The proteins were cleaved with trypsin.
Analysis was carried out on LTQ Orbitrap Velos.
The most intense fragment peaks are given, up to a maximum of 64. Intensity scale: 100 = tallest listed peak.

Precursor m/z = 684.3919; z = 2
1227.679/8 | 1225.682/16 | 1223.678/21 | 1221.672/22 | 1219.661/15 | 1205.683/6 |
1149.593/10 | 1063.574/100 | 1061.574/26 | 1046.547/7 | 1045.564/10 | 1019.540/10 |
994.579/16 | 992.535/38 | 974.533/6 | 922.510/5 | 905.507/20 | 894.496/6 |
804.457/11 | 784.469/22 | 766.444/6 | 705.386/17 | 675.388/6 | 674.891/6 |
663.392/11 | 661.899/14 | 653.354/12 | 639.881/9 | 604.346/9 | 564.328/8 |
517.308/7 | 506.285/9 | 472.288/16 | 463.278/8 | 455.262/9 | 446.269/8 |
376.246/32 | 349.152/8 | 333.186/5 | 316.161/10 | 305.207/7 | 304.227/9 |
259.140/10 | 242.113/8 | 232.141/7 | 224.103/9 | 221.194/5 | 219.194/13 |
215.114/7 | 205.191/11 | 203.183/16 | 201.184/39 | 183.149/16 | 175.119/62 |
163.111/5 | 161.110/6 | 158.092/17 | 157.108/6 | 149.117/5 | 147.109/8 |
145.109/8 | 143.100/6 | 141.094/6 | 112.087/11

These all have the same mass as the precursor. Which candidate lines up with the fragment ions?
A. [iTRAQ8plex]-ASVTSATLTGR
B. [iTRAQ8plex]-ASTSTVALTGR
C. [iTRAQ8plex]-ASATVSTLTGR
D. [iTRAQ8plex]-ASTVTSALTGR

[iTRAQ8plex]-ASTVTSALTGR, option D.

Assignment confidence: almost certain, 99%
Ion assignments:
- imm(R-NH3), 112.087
- y1-H2O, 157.108
- y1-NH3, 158.092
- y1, 175.119
- y2-NH3, 215.114
- y2, 232.141
- y3-NH3, 316.161
- y3, 333.186
- b1, 376.246
- y4, 446.269
- b2, 463.278
- y5, 517.308
- b3, 564.328
- y6, 604.346
- b4, 663.392
- p-H2O^2+, 675.388
- y7, 705.386
- y8, 804.457
- y9, 905.507
- b7, 922.510
- y10-H2O, 974.533
- y10, 992.535